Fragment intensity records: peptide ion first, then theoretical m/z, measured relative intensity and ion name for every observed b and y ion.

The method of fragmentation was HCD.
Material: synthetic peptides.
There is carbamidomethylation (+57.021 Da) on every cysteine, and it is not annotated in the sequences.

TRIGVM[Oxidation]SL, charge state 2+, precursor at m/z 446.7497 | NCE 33
132.102 26 y1
219.134 42 y2
258.156 13 b2
264.169 2 b5^2
337.686 8 b6^2
366.169 4 y3
371.240 6 b3
381.202 2 b7^2
428.262 16 b4
527.330 100 b5
635.343 2 y6
674.365 44 b6
761.397 18 b7

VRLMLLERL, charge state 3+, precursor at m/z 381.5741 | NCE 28
132.102 2 y1
250.654 1 b4^2
256.177 11 b2
265.668 5 y4^2
288.203 11 y2
369.261 29 b3
417.246 89 y3
500.301 84 b4
522.323 4 y8^2
530.330 100 y4
613.385 43 b5
643.414 26 y5

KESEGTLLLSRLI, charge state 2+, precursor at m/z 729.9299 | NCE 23
245.186 3 y2
258.145 15 b2
345.177 8 b3
401.287 12 y3
474.219 29 b4
488.319 36 y4
601.403 44 y5
607.841 57 b11^2
632.289 9 b6
664.383 100 b12^2
665.882 8 y12^2
714.487 46 y6
745.373 19 b7
827.571 21 y7
858.457 21 b8
928.619 10 y8
971.541 25 b9
985.640 39 y9
1058.573 6 b10
1114.683 9 y10
1201.715 48 y11
1330.758 28 y12